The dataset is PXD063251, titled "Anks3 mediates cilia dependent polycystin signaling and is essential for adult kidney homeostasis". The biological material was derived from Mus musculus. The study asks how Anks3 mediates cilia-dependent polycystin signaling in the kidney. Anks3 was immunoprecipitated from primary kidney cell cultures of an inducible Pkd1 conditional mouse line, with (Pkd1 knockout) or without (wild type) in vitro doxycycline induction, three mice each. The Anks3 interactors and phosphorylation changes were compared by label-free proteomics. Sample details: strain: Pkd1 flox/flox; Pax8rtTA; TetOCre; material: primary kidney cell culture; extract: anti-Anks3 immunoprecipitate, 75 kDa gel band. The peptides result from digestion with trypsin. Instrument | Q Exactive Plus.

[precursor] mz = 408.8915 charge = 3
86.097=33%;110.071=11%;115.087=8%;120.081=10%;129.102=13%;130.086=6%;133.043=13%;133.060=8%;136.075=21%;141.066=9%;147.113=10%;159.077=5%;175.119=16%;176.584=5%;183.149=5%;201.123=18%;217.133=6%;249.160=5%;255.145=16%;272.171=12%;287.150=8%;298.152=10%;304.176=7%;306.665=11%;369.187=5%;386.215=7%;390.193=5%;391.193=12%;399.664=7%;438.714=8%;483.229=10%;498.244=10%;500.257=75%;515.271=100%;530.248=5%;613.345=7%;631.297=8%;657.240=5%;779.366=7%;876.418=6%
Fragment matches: 175.119 = y1; 272.171 = y2; 386.215 = y3; 500.257 = y4; 613.345 = y5; 304.176 = b2; 515.271 = b4; 306.665 = b5++; 255.145 = y2-NH3; 369.187 = y3-NH3; 483.229 = y4-NH3; 287.150 = b2-NH3; 498.244 = b4-NH3; 298.152 = b5-NH3++; 86.097 = Imm-L/I; 120.081 = Imm-F
Best match: FRPNPLNNPR
Certainty: 99%
Modifications: none; Formula: C54H85N19O14; Error: +0.3 ppm; Explained intensity: 62%; Backbone bonds with an ion: 7 of 9; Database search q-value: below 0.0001; From protein: SURP and G-patch domain-containing protein 1 (Sugp1, Q8CH02); Position in protein: 630-639; Taxon: Mus musculus; Measured neutral mass: 1223.653 Da